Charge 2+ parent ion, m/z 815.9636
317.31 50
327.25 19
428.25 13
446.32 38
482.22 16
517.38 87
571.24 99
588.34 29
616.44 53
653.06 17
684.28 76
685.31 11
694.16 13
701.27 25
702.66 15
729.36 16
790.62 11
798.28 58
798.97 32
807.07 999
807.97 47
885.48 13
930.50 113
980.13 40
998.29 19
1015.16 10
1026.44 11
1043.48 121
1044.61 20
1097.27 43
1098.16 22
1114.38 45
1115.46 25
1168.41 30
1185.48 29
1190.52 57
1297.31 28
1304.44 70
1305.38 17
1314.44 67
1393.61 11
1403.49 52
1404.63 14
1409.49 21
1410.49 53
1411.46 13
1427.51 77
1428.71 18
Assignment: QVVNFINSIVAEIGK (prob. 99%)
Elemental formula: C74H123N19O22
Monoisotopic mass: 1629.9090 Da
Mass error: +2.2 ppm
Explained intensity: 83%
Backbone bonds with an ion: 10 of 14
Organism: Butyrivibrio fibrisolvens
Fragment ions: {"y3": 317.31, "y4": 446.32, "y5": 517.38, "y6": 616.44, "y9": 930.50, "y10": 1043.48, "y11": 1190.52, "y12": 1304.44, "y13": 1403.49, "b5": 588.34, "b6": 701.27, "b10": 1114.38, "b11": 1185.48, "b12": 1314.44, "b13": 1427.51, "b5-NH3": 571.24, "b6-NH3": 684.28, "b11-NH3": 1168.41, "b13-H2O": 1409.49, "b13-NH3": 1410.49, "p-H2O^2+": 807.07, "b6-NH3 M+1": 685.31, "y10 M+1": 1044.61, "b10 M+1": 1115.46, "y12 M+1": 1305.38, "y13 M+1": 1404.63, "b13-NH3 M+1": 1411.46}

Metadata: Recorded for this sample: medium: YCFA medium. Digestion enzyme: trypsin. MS/MS fragmentation: CID. The fragment scans are low resolution (about ±0.5 m/z).